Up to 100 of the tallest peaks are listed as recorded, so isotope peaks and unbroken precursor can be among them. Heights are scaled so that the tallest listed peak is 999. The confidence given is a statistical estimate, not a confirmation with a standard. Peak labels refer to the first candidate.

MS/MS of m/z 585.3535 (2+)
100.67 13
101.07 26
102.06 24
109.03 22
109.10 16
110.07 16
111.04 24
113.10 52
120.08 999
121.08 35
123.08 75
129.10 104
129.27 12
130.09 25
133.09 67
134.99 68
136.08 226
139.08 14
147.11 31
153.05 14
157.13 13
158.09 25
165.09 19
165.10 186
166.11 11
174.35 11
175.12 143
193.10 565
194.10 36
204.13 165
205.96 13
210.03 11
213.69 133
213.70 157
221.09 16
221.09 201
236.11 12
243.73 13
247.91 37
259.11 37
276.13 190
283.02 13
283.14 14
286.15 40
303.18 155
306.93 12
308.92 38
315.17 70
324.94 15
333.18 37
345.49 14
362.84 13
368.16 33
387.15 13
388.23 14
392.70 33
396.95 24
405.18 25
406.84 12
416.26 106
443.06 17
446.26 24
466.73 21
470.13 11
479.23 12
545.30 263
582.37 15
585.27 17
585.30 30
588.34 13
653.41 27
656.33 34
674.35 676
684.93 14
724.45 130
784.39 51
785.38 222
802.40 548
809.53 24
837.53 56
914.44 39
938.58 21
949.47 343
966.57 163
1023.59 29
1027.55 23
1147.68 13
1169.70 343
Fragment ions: y1+ (147.11) | y2+ (204.13) | y3+ (333.18) | y4+ (446.26) | y6+ (588.34) | b6+ (582.37) | b7+ (653.41) | b8+ (724.45) | b9+ (837.53) | b10+ (966.57) | b11+ (1023.59) | y1-H2O+ (129.10) | y1-NH3+ (130.09) | y3-H2O+ (315.17) | a9+ (809.53) | a10+ (938.58) | p+ (1169.70) | E immonium (102.06)
Assignment: RAIAVAAALEGK - 0.90
Elemental formula: C51H92N16O15
Precursor mass error: -0.3 ppm
Intensity explained: 17%
Bonds covered: 6 of 11
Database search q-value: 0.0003
Species: Synechocystis sp.
Stretches of unproven order: R1-A6

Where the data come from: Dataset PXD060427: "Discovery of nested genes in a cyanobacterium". The sample is from Synechocystis sp. PCC 6803. Experimental condition: strain: PCC 6803 wild type; material: cells; genotype: wild type carrying rhamnose-inducible FLAG-tagged protein plasmid; medium: CD medium, high-density cultivation; time: 24 h after rhamnose induction; extract: anti-FLAG co-immunoprecipitation eluate. Digestion enzyme: trypsin. MS instrument: Q Exactive HF. The software merged each recognised isotope cluster into one peak at charge 1.